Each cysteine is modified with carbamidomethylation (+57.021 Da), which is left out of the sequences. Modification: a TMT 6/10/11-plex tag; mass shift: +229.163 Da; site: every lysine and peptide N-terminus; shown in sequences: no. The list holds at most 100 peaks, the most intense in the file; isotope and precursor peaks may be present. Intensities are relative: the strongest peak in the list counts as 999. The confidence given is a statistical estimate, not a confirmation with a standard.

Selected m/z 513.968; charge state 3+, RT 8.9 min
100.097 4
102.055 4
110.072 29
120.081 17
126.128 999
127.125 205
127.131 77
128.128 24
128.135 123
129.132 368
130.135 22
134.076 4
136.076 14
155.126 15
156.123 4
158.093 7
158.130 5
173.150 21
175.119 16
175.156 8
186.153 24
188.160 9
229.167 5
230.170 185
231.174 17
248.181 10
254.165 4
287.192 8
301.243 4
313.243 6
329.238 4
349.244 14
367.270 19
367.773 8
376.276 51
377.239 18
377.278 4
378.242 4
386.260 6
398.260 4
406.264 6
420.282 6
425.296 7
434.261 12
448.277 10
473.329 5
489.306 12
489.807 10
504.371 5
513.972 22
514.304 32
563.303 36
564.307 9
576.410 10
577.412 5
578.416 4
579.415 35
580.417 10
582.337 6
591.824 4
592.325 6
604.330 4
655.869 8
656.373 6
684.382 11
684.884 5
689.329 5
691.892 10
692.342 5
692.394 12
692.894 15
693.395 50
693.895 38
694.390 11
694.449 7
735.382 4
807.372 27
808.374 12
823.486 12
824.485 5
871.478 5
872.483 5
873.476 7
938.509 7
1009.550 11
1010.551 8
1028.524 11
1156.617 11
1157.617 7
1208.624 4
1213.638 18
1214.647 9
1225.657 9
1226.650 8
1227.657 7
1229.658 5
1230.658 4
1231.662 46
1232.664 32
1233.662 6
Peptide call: FADEDKK - 99%
Calculated monoisotopic mass: 1538.8913 Da | Cleavages seen: 6 of 6 | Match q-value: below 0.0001 | Protein: Endoplasmic reticulum chaperone BIP (hspa5, Q7SZD3) | Precursor neutral mass: 1538.882 Da | Order not fixed by the main ion series: none
Peak labels: 102.055 [E immonium] | 120.081 [F immonium] | 126.128 [reporter ion] | 127.125 [reporter ion] | 127.131 [reporter ion] | 128.128 [reporter ion] | 128.135 [reporter ion] | 129.132 [reporter ion] | 130.135 [reporter ion] | 230.170 [whole tag] | 231.174 [whole tag iso1] | 349.244 [a1] | 367.270 [y2(2+)] | 367.773 [y2(2+) iso1] | 376.276 [y1] | 377.239 [b1] | 377.278 [y1 iso1] | 378.242 [b1 iso1] | 420.282 [a2] | 448.277 [b2] | 489.306 [y4(2+)] | 489.807 [y4(2+) iso1] | 513.972 [p(3+)] | 514.304 [p(3+) iso1] | 563.303 [b3] | 564.307 [b3 iso1] | 582.337 [y6(2+)] | 692.342 [b4] | 807.372 [b5] | 808.374 [b5 iso1]

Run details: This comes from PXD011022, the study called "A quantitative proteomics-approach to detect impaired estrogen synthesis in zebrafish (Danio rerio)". Species of origin: Danio rerio. Experimental condition: material: testis; time: 21 days exposure. Protein digestion was performed with trypsin. Spectra from Q Exactive.